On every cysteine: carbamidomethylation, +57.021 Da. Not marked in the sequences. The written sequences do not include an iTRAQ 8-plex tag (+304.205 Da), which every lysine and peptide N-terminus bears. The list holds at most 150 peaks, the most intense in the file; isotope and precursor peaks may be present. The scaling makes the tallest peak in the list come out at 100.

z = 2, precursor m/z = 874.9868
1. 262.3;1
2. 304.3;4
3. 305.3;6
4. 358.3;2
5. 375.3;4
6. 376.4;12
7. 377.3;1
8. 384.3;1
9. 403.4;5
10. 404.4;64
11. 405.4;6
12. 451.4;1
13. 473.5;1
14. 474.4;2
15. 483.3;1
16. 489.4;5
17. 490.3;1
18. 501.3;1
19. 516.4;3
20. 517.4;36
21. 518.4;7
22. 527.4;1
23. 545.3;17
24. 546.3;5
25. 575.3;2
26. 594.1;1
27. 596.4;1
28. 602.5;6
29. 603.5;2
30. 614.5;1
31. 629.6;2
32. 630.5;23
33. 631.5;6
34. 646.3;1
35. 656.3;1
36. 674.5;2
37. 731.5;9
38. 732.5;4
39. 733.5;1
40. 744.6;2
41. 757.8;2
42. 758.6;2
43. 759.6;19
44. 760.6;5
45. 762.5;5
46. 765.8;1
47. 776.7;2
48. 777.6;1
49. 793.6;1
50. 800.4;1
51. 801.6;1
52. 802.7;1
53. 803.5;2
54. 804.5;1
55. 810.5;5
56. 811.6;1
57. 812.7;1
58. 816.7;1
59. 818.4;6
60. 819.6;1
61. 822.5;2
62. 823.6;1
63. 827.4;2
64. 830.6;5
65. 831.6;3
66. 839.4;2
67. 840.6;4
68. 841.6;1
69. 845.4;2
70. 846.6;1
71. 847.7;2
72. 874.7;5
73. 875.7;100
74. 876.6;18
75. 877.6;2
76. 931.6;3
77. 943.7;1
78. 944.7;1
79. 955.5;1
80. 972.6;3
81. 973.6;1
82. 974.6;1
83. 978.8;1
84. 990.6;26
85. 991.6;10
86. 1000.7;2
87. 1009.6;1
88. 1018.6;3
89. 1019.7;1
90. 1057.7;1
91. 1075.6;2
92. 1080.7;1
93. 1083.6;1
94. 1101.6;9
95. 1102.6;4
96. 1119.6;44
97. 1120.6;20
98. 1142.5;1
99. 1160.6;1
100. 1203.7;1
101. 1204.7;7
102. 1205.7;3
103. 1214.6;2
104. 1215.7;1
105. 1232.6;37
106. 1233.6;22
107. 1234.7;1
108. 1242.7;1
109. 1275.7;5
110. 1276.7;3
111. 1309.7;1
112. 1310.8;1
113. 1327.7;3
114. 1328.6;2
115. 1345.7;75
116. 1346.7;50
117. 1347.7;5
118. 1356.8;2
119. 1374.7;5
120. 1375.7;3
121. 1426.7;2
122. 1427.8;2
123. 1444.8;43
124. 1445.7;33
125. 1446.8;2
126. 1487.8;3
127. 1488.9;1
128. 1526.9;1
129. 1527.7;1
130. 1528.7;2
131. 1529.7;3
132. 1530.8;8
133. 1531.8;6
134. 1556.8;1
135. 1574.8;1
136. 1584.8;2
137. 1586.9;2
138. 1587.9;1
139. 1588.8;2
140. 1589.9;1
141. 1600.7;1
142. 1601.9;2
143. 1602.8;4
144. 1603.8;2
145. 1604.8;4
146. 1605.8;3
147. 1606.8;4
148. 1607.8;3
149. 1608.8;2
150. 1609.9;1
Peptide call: VLIEDGSGEAVLSR [0.99]
Calculated monoisotopic mass: 1747.9623 Da
Mass error: -1.8 ppm
Cleavages seen: 11 of 13
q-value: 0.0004
Neutral mass: 1747.959 Da
Assignments: 1345.7 [y13] | 404.4 [b1] | 1346.7 [y13 M+1] | 1119.6 [y11] | 1232.6 [y12] | 517.4 [b2] | 990.6 [y10] | 630.5 [b3] | 1233.6 [y12 M+1] | 1120.6 [y11 M+1] | 759.6 [b4] | 545.3 [y5] | 376.4 [a1] | 991.6 [y10 M+1] | 1101.6 [y11-H2O] | 731.5 [y7 or a4] | 1204.7 [b9] | 518.4 [b2 M+1] | 602.5 [a3] | 818.4 [y8] | 405.4 [b1 M+1] | 631.5 [b3 M+1] | 1374.7 [b11] | 1275.7 [b10] | 760.6 [b4 M+1] | 489.4 [a2] | 546.3 [y5 M+1] | 375.3 [y3] | 1102.6 [y11-H2O M+1] | 1018.6 [b7] | 931.6 [b6] | 1276.7 [b10 M+1] | 1375.7 [b11 M+1] | 1205.7 [b9 M+1] | 1327.7 [y13-H2O] | 1487.8 [b12] | 1214.6 [y12-H2O] | 674.5 [y6] | 1328.6 [y13-H2O M+1] | 1075.6 [b8] | 474.4 [y4] | 358.3 [y3-NH3] | 1356.8 [b11-H2O] | 819.6 [y8 M+1] | 1215.7 [y12-H2O M+1] | 1019.7 [b7 M+1] | 1488.9 [b12 M+1]

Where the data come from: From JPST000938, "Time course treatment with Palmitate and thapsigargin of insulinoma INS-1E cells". Sampled organism(s): Rattus rattus. Recorded for this sample: material: INS-1E insulinoma cells; strain: INS-1E. The digest was prepared with trypsin. Fragment spectra were generated by CID and measured on LTQ Orbitrap Velos. Fragment tolerance: 0.5 m/z.